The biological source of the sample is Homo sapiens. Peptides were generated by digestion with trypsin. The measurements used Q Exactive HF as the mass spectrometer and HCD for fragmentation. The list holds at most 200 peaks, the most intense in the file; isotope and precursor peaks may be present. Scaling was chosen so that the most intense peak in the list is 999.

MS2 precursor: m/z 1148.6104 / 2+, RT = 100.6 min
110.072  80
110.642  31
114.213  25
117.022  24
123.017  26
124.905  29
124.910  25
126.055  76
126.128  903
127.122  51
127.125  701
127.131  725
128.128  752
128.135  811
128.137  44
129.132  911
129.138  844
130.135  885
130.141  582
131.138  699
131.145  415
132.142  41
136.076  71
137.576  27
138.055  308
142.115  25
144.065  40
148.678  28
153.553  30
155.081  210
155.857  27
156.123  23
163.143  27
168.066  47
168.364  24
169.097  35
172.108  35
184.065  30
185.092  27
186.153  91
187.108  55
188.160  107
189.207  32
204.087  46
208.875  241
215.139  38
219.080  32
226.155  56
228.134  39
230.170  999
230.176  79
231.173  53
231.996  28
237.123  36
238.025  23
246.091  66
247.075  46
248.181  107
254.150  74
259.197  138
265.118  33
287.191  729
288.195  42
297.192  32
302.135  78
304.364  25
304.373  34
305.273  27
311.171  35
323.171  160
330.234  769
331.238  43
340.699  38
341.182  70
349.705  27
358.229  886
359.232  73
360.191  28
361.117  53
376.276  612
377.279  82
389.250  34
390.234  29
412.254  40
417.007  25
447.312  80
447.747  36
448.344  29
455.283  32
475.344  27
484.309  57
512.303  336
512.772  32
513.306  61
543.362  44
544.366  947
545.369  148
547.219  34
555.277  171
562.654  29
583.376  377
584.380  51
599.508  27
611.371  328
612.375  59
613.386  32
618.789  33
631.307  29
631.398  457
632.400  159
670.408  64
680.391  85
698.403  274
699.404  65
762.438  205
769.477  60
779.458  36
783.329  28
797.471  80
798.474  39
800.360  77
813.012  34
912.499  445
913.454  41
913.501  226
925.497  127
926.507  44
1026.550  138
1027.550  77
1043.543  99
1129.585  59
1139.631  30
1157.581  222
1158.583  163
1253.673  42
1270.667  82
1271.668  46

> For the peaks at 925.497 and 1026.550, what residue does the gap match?
The distance between the peaks is 101.053, which fits the residue mass of threonine (T), 101.048.

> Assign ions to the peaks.
230.170 intact tag | 544.366 y(3) | 129.132 reporter ion | 126.128 reporter ion | 358.229 b(2) | 130.135 reporter ion | 129.138 reporter ion | 128.135 reporter ion | 330.234 a(2) | 128.128 reporter ion | 287.191 b(1) | 127.131 reporter ion | 127.125 reporter ion | 131.138 reporter ion | 376.276 y(1) | 130.141 reporter ion | 631.398 y(4) | 912.499 b(8) | 131.145 reporter ion | 583.376 a(5) | 512.303 b(4) | 611.371 b(5) | 698.403 b(6) | 913.501 b(8) isotope | 1157.581 b(10) | 155.081 internal PG | 762.438 y(5) | 555.277 internal PGVSVD | 1158.583 b(10) isotope | 632.400 y(4) isotope | 545.369 y(3) isotope | 259.197 a(1) | 1026.550 y(7) | 925.497 y(6) | 1043.543 b(9) | 680.391 b(6)-H2O | 377.279 y(1) isotope | 1270.667 b(11) | 797.471 b(7) | 447.312 y(2) | 302.135 internal SVD | 1027.550 y(7) isotope | 254.150 internal PGV | 359.232 b(2) isotope | 136.076 Imm-Y | 341.182 internal PGVS | 246.091 internal MN | 699.404 b(6) isotope | 670.408 a(6) | 513.306 b(4) isotope | 769.477 a(7) | 1129.585 a(10) | 612.375 b(5) isotope | 484.309 a(4) | 187.108 internal VS | 231.173 intact tag isotope | 361.117 internal DMN | 127.122 reporter ion | 584.380 a(5) isotope | 247.075 internal DM | 1271.668 b(11) isotope | 926.507 y(6) isotope | 128.137 reporter ion | 331.238 a(2) isotope | 288.195 b(1) isotope | 1253.673 y(9) | 132.142 reporter ion isotope | 798.474 b(7) isotope | 228.134 internal NI | 215.139 internal IT | 779.458 b(7)-H2O | 237.123 internal TY-CO | 169.097 internal AP | 265.118 internal TY | 455.283 b(3) | 613.386 y(4)-H2O | 219.080 internal MS | 1139.631 y(8) | 185.092 internal SP

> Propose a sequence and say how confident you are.
#1 [TMT6plex]-GAPGVSVDMNITYMSPAK[TMT6plex], 0.99

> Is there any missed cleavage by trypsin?
No missed cleavages.

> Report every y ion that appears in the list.
y1, y2, y3, y4, y5, y6, y7, y8 and y9.

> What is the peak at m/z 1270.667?
The peak at m/z 1270.667 is assigned to b(11), which represents the first 11 residues (GAPGVSVDMNI), charge 1+.